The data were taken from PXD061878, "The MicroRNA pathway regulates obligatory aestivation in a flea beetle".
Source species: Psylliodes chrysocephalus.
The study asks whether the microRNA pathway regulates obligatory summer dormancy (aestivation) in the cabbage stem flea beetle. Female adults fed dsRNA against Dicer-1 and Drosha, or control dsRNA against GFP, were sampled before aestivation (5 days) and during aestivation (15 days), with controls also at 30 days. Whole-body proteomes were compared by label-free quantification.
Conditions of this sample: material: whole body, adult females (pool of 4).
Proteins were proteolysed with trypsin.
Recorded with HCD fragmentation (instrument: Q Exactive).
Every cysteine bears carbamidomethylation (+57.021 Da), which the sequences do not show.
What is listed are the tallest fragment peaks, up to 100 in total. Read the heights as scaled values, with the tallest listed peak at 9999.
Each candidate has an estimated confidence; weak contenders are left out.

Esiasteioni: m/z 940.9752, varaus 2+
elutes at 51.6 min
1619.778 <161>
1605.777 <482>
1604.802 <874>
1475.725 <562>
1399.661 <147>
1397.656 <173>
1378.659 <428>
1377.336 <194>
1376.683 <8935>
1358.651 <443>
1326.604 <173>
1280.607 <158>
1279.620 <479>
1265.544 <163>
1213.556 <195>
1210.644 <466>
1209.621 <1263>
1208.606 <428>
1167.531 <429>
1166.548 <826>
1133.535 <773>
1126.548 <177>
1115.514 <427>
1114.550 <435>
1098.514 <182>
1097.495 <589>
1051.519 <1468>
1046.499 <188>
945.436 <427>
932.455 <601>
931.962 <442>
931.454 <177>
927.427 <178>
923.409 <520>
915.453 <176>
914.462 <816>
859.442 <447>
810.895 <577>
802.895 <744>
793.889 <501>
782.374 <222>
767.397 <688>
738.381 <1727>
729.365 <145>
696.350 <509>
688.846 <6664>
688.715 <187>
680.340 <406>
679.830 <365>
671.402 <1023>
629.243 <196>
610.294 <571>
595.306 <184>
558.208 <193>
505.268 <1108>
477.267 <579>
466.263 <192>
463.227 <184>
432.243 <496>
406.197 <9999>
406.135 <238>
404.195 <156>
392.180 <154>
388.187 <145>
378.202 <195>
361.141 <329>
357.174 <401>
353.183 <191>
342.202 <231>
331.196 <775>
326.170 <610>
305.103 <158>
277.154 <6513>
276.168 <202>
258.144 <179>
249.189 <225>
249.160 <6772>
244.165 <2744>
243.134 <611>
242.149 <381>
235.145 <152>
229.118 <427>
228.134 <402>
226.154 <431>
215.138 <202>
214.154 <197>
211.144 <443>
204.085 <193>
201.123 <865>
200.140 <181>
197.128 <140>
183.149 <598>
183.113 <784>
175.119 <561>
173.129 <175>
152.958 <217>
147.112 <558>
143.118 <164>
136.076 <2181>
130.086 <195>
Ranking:
1. YIEVPLDHFATYTSPK: 99%
Molecular formula: C89H129N19O26
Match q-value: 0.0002
Peak assignments: 406.197 b3+, 1376.683 y12+, 249.160 a2+, 688.846 y12++, 277.154 b2+, 244.165 y2+, 136.076 Imm-Y, 738.381 y13++, 1051.519 y9+, 505.268 b4+, 1604.802 y14+, 201.123 internal EV-CO, 1166.548 y10+, 914.462 y8+, 331.196 y3+, 802.895 y14++, 767.397 y7+, 243.134 internal IE, 326.170 internal EVP, 932.455 precursor-NH3++, 183.149 internal PL-CO, 477.267 a4+, 610.294 internal PLDHF, 147.112 y1+, 696.350 y6+, 793.889 y14-H2O++, 432.243 y4+, 1279.620 y11+, 859.442 y15++, 211.144 internal PL, 1358.651 y12-H2O+, 931.962 precursor-H2O++, 1114.550 b9+, 226.154 y2-H2O+, 229.118 internal EV, 680.340 y12-NH3++, 679.830 y12-H2O++, 342.202 internal IEV, 215.138 internal IE-CO, 130.086 y1-NH3+, 378.202 a3+, 595.306 y5+, 463.227 internal PLDH, 1619.778 b14-H2O+, 729.365 y13-H2O++, 388.187 b3-H2O+, 197.128 internal VP